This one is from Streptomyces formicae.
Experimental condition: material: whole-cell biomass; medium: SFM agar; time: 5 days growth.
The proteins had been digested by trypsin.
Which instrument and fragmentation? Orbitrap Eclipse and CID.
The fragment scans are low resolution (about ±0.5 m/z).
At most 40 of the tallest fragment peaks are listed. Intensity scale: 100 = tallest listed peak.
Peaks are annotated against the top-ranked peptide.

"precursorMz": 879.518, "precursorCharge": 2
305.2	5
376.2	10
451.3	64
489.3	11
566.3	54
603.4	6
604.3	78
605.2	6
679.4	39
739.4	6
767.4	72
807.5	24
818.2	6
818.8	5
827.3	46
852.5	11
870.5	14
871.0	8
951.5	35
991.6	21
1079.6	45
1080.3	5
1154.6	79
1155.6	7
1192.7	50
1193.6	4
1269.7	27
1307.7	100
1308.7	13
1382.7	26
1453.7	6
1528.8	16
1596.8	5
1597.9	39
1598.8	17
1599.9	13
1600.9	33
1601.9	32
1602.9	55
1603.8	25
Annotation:
451.3	y1+
566.3	y2+
679.4	y3+
807.5	y4+
991.6	y6+
1154.6	y7+
1269.7	y8+
1382.7	y9+
376.2	b1+
489.3	b2+
604.3	b3+
767.4	b4+
951.5	b6+
1079.6	b7+
1192.7	b8+
1307.7	b9+
739.4	a4+
852.5	a5+
870.5	p-H2O++
605.2	b3+ isotope
1155.6	y7+ isotope
1193.6	b8+ isotope
1308.7	b9+ isotope
Match: [+304.2071]-ALDYIAQIDK[+304.2071] (prob. 0.99)
Monoisotopic mass: 1757.0220 Da | Intensity explained: 71% | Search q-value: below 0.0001 | Neutral mass: 1757.021 Da | Order taken from the database: I5-A6